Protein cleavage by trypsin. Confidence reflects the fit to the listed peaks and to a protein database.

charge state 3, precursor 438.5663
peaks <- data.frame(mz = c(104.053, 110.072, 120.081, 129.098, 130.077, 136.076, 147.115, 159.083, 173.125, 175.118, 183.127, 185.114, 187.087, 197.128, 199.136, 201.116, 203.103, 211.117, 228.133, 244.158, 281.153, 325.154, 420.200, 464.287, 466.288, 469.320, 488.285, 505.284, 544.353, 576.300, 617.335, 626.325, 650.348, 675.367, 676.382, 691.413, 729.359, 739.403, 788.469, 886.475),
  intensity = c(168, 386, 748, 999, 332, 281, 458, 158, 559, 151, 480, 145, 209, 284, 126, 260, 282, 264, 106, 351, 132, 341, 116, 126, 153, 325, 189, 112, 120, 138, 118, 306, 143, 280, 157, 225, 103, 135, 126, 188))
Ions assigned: {"y1": 147.12, "y5": 626.33, "y6": 739.40, "y7": 886.48, "b2": 228.13, "immonium H": 110.07, "immonium F": 120.08}
Candidates:
  LNAEFIHNVEK: firm
Modified residues: none; Elemental formula: C59H92N16O18; Monoisotopic mass: 1312.6776 Da; Intensity explained: 23%; Bond coverage: 5 of 10; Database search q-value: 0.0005